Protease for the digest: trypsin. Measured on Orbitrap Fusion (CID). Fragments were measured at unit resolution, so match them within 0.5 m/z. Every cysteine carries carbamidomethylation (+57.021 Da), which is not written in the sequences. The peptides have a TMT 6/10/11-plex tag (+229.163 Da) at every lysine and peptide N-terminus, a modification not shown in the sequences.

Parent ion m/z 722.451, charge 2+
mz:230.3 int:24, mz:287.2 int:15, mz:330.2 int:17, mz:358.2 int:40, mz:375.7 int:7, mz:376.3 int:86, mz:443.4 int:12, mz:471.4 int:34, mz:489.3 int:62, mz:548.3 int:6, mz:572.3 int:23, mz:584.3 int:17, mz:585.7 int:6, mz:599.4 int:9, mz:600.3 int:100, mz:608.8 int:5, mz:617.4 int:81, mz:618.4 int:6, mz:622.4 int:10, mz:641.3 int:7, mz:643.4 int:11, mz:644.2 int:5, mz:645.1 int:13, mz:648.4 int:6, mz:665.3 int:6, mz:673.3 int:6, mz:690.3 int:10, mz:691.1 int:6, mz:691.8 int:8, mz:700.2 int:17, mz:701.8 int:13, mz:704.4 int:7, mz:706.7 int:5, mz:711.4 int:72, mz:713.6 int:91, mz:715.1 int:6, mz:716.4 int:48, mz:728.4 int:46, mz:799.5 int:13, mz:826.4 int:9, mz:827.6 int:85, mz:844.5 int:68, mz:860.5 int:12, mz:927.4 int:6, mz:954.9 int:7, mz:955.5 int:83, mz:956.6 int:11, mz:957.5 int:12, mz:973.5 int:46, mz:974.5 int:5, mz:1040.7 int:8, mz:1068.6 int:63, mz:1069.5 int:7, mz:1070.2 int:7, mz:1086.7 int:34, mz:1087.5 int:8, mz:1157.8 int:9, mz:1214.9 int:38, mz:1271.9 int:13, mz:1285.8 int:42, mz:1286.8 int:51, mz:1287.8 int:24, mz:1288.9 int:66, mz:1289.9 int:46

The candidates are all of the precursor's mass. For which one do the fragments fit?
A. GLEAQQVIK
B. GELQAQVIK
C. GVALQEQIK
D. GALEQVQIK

D

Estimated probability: 99%
Peak identities:
ion	m/z
b1	287.2
a2	330.2
b2	358.2
y1	376.3
a3	443.4
b3	471.4
y2	489.3
a4	572.3
y3-H2O	599.4
b4	600.3
y3	617.4
y3 M+1	618.4
b5-NH3	711.4
precursor-H2O 2+	713.6
y4	716.4
b5	728.4
a6	799.5
b6	827.6
y5	844.5
b7	955.5
b7 M+1	956.6
y6	973.5
y6 M+1	974.5
b8	1068.6
b8 M+1	1069.5
y7	1086.7
y8	1157.8